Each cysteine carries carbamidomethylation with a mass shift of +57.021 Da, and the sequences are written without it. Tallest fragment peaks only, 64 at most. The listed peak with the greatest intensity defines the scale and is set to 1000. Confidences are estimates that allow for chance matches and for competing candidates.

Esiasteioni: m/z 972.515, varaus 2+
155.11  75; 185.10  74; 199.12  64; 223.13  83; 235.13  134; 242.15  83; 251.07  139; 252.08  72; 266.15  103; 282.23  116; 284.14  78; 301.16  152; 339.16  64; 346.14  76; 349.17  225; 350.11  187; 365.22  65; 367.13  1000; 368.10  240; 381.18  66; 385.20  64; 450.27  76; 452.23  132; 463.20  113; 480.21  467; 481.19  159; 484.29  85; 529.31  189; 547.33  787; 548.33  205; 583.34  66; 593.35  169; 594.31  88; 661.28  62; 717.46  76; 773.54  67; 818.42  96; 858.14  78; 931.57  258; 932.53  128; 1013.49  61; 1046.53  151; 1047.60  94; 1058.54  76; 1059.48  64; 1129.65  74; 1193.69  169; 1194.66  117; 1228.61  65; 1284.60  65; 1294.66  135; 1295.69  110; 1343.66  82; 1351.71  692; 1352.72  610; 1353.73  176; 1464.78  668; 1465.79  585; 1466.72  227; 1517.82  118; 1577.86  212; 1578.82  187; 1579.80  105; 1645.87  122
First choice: DNHLLGTFDLTGIPPAPR[+10.0083] (0.99)
PTMs: a heavy SILAC label on R18 | Molecular formula: C81[13C]6H136N20[15N]4O26 | Calculated mass: 1943.0140 Da | Protein: Endoplasmic reticulum chaperone BiP (HSPA5, P11021) | Residues: 475-492 | Species: Homo sapiens | Measured neutral mass: 1943.015 Da
Ions assigned: 185.10: y1 +R[+10.0083], 282.23: y2 +P, 450.27: y4 +PA, 547.33: y5 +P, 717.46: y7 +GI, 818.42: y8 +T, 931.57: y9 +L, 1046.53: y10 +D, 1193.69: y11 +F, 1294.66: y12 +T, 1351.71: y13 +G, 1464.78: y14 +L, 1577.86: y15 +L, 858.14: y16^2 +H, 367.13: b3 +DNH, 480.21: b4 +L, 593.35: b5 +L, 1013.49: b9, 1284.60: b12 +LTG, 529.31: y5-H2O, 349.17: b3-H2O, 463.20: b4-NH3, 1645.87: b16-NH3, 339.16: a3, 452.23: a4, 368.10: b3 isotope, 481.19: b4 isotope, 548.33: y5 isotope, 594.31: b5 isotope, 932.53: y9 isotope, 1047.60: y10 isotope, 1194.66: y11 isotope, 1295.69: y12 isotope, 1352.72: y13 isotope, 1465.79: y14 isotope, 1578.82: y15 isotope

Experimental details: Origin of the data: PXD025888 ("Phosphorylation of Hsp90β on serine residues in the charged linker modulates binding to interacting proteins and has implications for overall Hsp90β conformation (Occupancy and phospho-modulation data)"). Sample origin: Homo sapiens. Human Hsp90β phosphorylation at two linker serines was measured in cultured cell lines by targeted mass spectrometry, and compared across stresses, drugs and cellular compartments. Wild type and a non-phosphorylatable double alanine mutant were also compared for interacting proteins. Instrument: Orbitrap Fusion. Fragments were measured at unit resolution, so match them within 0.5 m/z.